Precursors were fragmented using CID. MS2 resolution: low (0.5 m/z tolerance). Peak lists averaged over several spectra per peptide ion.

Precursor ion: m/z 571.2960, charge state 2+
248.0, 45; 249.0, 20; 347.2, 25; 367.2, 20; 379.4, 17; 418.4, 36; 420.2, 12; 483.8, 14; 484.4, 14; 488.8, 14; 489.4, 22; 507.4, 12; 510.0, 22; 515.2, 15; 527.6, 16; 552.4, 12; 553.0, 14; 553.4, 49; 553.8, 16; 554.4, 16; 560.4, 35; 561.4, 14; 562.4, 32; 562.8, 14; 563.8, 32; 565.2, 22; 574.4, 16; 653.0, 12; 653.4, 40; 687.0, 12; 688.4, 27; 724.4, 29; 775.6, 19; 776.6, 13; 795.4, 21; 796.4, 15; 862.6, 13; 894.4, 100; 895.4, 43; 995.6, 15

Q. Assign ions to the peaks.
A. 248.0 [y2 +TK]; 347.2 [y3 +V]; 418.4 [y4 +A]; 489.4 [y5 +A]; 560.4 [y6 +A]; 688.4 [y7 +Q]; 775.6 [y8 +S]; 862.6 [y9 +S]; 367.2 [b4]; 653.4 [b7 +SQA]; 724.4 [b8 +A]; 795.4 [b9 +A]; 894.4 [b10 +V]; 995.6 [b11 +T]; 565.2 [b6-17]; 562.4 [precursor-18^2]; 561.4 [y6 M+1]; 895.4 [b10 M+1]

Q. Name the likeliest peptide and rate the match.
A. Q(pyro)PASSQAAAVTK
Assignment confidence: almost certain, 99%

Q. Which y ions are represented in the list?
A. y2, y3, y4, y5, y6, y7, y8 and y9.

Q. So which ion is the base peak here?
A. m/z 894.4 is identified as b10, representing the first 10 residues (QPASSQAAAV), charge 1+.

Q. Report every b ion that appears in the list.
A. b4, b7, b8, b9, b10 and b11.